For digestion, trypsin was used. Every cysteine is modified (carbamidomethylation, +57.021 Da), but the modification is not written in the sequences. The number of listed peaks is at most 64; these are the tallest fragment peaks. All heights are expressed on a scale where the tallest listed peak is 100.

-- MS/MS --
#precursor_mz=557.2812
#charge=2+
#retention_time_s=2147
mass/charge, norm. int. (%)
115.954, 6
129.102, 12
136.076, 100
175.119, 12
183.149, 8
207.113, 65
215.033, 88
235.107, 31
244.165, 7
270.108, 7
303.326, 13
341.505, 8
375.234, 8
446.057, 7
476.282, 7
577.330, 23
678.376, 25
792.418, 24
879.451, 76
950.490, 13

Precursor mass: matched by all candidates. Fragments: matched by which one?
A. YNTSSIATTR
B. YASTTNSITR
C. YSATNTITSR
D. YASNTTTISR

D
Match counts for b and y ions: 2 for A, 6 for B, 5 for C and 9 for D.

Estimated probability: 0.99
Peak annotations: [(175.119, "y_1"), (375.234, "y_3"), (476.282, "y_4"), (577.330, "y_5"), (678.376, "y_6"), (792.418, "y_7"), (879.451, "y_8"), (950.490, "y_9"), (235.107, "b_2"), (207.113, "a_2"), (136.076, "imm(Y)")]